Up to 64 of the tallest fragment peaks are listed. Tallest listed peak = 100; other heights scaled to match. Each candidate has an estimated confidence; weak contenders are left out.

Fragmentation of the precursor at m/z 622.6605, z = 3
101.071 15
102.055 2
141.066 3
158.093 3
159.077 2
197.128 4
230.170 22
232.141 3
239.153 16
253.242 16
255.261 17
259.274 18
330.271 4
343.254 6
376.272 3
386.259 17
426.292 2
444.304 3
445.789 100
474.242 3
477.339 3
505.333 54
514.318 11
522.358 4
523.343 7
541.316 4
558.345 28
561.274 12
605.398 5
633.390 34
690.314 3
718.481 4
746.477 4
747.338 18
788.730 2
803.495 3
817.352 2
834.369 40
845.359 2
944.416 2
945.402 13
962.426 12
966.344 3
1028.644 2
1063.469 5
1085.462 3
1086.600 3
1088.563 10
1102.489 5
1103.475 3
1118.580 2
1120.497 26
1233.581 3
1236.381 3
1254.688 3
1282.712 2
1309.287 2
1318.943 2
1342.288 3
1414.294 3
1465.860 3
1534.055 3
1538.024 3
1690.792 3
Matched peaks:
mz,ion
101.071,imm. Q
102.055,imm. E
141.066,GT-H2O internal
158.093,y1-NH3+
159.077,GT internal
230.170,whole tag
232.141,y2+
474.242,y4+
477.339,a2+
505.333,b2+
561.274,y5+
605.398,a3+
633.390,b3+
690.314,y6+
718.481,a4+
746.477,b4+
747.338,y7+
803.495,b5+
817.352,y8-NH3+
834.369,y8+
944.416,y9-H2O+
945.402,y9-NH3+
962.426,y9+
1063.469,y10+
1102.489,y11-H2O+
1103.475,y11-NH3+
1120.497,y11+
1233.581,y12+
Suggested sequence: FK(tmt)QIGTQSGESNQGR
Confidence: very strong, 99%
PTMs: a TMT 6/10/11-plex tag on K2
Calculated monoisotopic mass: 1864.9594 Da
Precursor mass error: +0.1 ppm
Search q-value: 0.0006
Neutral mass: 1864.960 Da

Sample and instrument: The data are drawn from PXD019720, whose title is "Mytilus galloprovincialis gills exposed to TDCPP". Species of origin: Mytilus galloprovincialis. Conditions of this sample: run type: fraction series; material: gills; mixed conditions: control, solvent control (acetone) and TDCPP 10 µg/L at 7 and 28 days; extract: high pH reversed-phase peptide fraction; fraction: fraction 4. Digestion: trypsin. Source instrument: LTQ Orbitrap Elite.